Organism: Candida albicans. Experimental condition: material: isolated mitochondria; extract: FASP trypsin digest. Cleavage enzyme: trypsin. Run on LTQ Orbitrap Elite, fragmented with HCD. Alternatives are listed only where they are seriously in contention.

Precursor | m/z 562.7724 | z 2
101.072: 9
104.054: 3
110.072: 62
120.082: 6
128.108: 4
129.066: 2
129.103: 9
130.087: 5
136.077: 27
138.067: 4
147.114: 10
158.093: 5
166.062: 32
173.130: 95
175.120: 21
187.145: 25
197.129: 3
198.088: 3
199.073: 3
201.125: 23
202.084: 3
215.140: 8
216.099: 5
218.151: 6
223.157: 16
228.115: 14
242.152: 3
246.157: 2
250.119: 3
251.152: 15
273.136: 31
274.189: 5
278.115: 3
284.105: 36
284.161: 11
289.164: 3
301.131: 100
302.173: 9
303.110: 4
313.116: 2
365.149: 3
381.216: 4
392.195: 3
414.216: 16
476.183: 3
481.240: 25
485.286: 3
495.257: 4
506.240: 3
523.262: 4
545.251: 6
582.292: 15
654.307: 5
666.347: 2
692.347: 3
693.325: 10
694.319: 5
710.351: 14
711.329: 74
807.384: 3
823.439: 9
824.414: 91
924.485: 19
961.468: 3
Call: YHLGMNYAR
Confidence in the match: near certain, 99%
Modifications: none; Calculated mass: 1123.5233 Da; Cleavages seen: 7 of 8; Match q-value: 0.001; Protein match: 2-oxoglutarate dehydrogenase, mitochondrial (KGD1, A0A1D8PJ26)
Explained peaks: 301.131 b2 | 824.414 y7 | 711.329 y6 | 110.072 H immonium | 273.136 a2 | 136.077 Y immonium | 481.240 y8²⁺ | 175.120 y1 | 223.157 int(HL-CO) | 414.216 b3 | 251.152 int(HL) | 654.307 y5 | 158.093 y1-NH3 | 523.262 y4 | 807.384 y7-NH3 | 250.119 int(NY-CO) | 961.468 y8 | 392.195 y3-NH3 | 104.054 M immonium | 506.240 y4-NH3 | 278.115 int(NY) | 246.157 y2